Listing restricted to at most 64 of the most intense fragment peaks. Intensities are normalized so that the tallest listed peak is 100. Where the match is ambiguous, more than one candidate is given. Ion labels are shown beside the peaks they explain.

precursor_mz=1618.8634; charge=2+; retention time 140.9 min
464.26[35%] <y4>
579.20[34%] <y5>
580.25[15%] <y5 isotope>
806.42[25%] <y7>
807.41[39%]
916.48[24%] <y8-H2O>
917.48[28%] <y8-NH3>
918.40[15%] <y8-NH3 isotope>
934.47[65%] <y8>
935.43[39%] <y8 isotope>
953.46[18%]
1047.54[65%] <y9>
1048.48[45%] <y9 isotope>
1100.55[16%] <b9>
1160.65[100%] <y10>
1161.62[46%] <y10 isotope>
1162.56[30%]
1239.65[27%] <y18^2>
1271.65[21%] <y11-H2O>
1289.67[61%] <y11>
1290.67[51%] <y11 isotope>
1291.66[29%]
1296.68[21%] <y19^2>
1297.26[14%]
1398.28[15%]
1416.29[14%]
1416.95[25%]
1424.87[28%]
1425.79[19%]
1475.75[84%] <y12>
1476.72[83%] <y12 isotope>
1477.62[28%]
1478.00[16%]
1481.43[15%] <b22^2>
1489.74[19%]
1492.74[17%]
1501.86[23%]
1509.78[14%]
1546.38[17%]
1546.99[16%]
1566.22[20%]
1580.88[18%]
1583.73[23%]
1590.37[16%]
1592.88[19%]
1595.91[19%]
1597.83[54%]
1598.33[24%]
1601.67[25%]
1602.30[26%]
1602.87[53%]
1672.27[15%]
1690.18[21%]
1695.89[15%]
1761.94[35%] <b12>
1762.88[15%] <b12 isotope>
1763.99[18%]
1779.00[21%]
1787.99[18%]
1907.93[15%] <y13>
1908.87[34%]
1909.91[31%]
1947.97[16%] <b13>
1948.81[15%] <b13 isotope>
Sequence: FLEQQNQVLQTK[iTRAQ8plex]WELLQQVDTSTR (0.99)
PTMs: an iTRAQ 8-plex tag on K12 | Formula: C136[13C]7H230N39[15N]O45 | Theoretical neutral mass: 3235.7144 Da | Intensity explained: 54% | Backbone bonds with an ion: 13 of 23 | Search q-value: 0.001 | Precursor neutral mass: 3235.712 Da

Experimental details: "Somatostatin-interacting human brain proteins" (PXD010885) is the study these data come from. Sampled organism(s): Homo sapiens. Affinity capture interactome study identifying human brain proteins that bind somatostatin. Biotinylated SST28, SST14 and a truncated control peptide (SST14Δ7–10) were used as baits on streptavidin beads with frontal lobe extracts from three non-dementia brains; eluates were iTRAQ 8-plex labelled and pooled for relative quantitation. Sample details: material: brain frontal lobe extract; clinical group: non-dementia postmortem; extract: streptavidin affinity capture eluate with biotinylated somatostatin peptide baits; mixed baits: SST28, SST14, SST14Δ7–10 control. Cleaved with trypsin. The fragmentation method was CID, and the measurements were made on Orbitrap Fusion ETD. Fragments were measured at unit resolution, so match them within 0.5 m/z.